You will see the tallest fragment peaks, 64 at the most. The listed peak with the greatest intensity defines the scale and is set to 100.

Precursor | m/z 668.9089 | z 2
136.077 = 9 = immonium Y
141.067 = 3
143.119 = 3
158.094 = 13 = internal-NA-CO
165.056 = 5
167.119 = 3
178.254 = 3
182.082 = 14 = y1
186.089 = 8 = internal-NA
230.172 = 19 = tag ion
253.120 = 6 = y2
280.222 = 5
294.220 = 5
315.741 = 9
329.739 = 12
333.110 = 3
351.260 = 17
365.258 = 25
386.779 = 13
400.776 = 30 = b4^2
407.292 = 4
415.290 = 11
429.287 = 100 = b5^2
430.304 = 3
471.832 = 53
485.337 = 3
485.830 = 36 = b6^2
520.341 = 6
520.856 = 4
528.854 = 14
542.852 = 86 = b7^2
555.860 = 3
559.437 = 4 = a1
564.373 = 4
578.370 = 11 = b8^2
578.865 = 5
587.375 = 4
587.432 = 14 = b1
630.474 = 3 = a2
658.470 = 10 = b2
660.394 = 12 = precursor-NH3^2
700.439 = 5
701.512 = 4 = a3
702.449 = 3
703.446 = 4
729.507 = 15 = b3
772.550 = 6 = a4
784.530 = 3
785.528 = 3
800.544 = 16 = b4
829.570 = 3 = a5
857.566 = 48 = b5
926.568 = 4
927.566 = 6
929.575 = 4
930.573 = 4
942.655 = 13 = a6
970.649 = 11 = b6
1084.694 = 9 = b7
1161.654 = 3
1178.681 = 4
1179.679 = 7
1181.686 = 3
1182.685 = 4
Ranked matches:
- (tmt)-K(tmt)AAAGINAY, 99%
Elemental formula: C55[13C]8H103N13[15N]2O16
Calculated mass: 1335.7916 Da
Bond coverage: 8 of 8
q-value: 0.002
Source protein: Glutamate synthase (NADPH), homotetrameric (Dhaf_3501, B8FQ58)
Organism: Desulfitobacterium hafniense

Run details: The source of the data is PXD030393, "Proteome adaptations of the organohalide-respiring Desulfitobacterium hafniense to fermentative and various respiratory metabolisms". Derived from Desulfitobacterium hafniense DCB-2. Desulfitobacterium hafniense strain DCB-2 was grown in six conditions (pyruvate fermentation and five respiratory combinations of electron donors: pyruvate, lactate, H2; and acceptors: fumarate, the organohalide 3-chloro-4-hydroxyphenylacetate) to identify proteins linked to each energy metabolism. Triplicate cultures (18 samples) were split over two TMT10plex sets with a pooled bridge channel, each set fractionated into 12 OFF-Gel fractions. Conditions of this sample: strain: DCB-2; material: cells; extract: OFF-Gel peptide fraction; fraction: 11. Proteolysis was carried out with trypsin. The measurements used Orbitrap Fusion Lumos as the mass spectrometer and HCD for fragmentation.